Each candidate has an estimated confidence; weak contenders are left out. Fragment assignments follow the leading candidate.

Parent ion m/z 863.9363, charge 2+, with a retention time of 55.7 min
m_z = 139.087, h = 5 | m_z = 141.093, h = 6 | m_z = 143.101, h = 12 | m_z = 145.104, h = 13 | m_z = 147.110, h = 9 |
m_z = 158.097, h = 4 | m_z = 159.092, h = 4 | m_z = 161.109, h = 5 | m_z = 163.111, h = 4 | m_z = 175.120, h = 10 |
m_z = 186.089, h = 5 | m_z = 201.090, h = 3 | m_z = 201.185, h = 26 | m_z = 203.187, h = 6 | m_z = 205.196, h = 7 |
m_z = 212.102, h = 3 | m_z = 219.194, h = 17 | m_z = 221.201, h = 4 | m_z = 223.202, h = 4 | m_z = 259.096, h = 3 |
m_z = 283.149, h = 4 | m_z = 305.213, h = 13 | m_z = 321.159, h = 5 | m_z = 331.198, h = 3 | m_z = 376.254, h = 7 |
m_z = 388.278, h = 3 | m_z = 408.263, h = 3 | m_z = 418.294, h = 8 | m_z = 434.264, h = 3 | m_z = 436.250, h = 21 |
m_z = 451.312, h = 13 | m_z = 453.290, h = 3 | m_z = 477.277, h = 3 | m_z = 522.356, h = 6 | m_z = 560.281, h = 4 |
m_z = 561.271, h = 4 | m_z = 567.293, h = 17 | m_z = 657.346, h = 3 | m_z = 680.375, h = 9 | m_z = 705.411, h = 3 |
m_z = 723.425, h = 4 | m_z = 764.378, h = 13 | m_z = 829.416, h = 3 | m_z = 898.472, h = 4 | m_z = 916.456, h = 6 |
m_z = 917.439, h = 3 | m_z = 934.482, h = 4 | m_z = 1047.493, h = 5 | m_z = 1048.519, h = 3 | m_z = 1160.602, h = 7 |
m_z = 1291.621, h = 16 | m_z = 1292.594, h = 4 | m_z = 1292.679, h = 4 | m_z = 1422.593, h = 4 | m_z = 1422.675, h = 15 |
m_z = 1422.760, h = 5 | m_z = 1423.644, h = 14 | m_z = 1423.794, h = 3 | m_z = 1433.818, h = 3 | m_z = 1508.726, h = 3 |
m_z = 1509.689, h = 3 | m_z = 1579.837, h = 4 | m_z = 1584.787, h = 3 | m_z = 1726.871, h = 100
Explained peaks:
175.120: y1
305.213: intact tag
321.159: y2-NH3
408.263: a1
436.250: b1
567.293: b2
657.346: y5
680.375: b3
829.416: y7
916.456: y8
1047.493: y9
1291.621: y11
1726.871: p
Match: (+304.21)-MMLMSTATAFYR (99%)
Mods: an iTRAQ 8-plex tag on the N-terminus; Molecular formula: C69[13C]7H123N18[15N]O20S3; Matched intensity: 41%; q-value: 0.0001; Species: Homo sapiens; Neutral mass: 1725.858 Da; Order not fixed by the main ion series: T6-A7, T8-Y11

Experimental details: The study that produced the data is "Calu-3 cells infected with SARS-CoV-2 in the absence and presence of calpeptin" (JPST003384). Biological source: Homo sapiens. Sample conditions: strain: Calu-3; material: cells. Enzymatic digestion was performed using trypsin. The experiment used TripleTOF 5600 as its mass spectrometer.